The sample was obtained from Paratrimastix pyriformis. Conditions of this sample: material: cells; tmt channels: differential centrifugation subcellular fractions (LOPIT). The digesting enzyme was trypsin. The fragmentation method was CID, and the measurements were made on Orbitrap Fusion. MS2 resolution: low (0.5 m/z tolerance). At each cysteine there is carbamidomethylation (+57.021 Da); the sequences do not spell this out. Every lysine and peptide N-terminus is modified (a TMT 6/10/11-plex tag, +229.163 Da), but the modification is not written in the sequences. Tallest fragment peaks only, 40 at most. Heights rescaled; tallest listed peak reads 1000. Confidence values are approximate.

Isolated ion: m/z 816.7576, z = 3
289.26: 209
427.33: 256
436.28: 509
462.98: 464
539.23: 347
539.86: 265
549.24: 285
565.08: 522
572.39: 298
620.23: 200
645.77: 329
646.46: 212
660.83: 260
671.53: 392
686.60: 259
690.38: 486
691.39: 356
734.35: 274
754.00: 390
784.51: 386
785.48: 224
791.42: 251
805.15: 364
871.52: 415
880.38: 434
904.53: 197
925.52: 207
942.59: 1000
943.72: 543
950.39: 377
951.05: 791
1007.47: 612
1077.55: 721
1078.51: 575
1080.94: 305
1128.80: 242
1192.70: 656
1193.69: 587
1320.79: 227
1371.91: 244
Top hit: QTIVLSAWQDPDMNALFNR
Match probability: 0.99
Matched intensity: 69%; Backbone bonds with an ion: 12 of 18; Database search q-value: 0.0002; Order not shown by the fragments: Q1-I3, P11-M13, N14-A15, N18-R19
Peaks accounted for: y2 289.26, y3 436.28, y9++ 539.23, y4 549.24, b3 572.39, y5 or b9-H2O++ 620.23, y11++ 660.83, b4 671.53, b10++ 686.60, y6 734.35, y12++ 754.00, b5 784.51, b5 isotope 785.48, b6 871.52, b7-NH3 925.52, b7 942.59, b7 isotope 943.72, b15++ 950.39, b16++ 1007.47, y9 1077.55, y9 isotope 1078.51, b17++ 1080.94, b18-H2O++ or b8 1128.80, y10 1192.70, y10 isotope 1193.69, y11 1320.79, b10 1371.91